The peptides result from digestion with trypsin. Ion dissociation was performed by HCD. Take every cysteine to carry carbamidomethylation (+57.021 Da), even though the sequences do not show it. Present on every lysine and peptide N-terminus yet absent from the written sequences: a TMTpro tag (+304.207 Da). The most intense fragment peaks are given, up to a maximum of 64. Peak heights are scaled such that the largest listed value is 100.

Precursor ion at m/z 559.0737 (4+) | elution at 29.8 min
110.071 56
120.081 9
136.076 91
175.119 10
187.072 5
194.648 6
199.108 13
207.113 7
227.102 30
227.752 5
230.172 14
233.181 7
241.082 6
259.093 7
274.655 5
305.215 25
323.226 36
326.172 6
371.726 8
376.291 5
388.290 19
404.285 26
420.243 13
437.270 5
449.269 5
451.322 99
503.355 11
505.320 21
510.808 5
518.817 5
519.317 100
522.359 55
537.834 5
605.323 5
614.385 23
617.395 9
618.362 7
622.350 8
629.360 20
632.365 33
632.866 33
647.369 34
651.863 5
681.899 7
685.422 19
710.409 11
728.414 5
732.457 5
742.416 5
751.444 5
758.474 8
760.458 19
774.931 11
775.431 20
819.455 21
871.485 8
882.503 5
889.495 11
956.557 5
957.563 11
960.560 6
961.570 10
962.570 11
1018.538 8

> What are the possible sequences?
DQGKPEVGEYAK, probability 99%

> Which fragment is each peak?
451.322: y1, 522.359: y2, 685.422: y3, 871.485: y5, 420.243: b1, 605.323: b3, 519.317: b4++, 632.365: b6++, 681.899: b7++, 710.409: b8++, 774.931: b9++, 510.808: b4-NH3++, 187.072: int GE, 199.108: int PE-CO, 227.102: int PE, 326.172: int PEV, 758.474: int KPEV, 136.076: immonium Y, 305.215: whole tag, 632.866: b6++ 13C, 775.431: b9++ 13C

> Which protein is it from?
Citron Rho-interacting kinase (CIT, O14578), residues 615 to 626.